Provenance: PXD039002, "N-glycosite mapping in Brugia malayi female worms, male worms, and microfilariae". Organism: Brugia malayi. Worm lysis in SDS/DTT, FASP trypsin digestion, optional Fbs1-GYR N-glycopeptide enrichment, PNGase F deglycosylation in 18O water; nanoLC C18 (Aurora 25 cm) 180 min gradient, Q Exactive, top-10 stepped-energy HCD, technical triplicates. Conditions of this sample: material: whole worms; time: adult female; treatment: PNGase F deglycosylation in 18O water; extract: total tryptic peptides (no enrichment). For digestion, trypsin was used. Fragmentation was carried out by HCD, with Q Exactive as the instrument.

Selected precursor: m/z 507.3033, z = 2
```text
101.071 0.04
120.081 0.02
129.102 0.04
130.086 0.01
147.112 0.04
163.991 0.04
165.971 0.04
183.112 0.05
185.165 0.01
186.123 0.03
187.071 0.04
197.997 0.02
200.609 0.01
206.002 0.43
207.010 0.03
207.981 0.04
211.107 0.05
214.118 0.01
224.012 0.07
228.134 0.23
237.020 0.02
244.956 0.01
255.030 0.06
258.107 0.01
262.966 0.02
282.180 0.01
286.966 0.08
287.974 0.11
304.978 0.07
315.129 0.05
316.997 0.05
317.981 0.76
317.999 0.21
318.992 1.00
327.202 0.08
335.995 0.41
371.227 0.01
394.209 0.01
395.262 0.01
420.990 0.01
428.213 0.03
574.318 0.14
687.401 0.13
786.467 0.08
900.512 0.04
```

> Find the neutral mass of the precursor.
By the relation M = (m/z − 1.00728) × 2, M is 1012.592 Da.

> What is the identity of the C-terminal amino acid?
K (lysine).

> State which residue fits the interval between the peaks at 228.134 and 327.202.
The interval measures 99.068 and matches valine (V), residue mass 99.068.

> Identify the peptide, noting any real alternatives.
INVLGEQIK 99%

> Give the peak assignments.
101.071 → imm(Q)
129.102 → y1-H2O
130.086 → y1-NH3
147.112 → y1
211.107 → b2-NH3
228.134 → b2
327.202 → b3
371.227 → y3-NH3
574.318 → y5
687.401 → y6
786.467 → y7
900.512 → y8

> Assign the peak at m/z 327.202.
m/z: 327.202 | Ion: b3 | Description: the first 3 residues (INV), charge 1+

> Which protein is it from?
BMA-LAM-3 (bma-lam-3, A0A0I9N666), residues 2219 to 2227.

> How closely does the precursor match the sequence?
The expected m/z is 507.3031, making the error +0.3 ppm.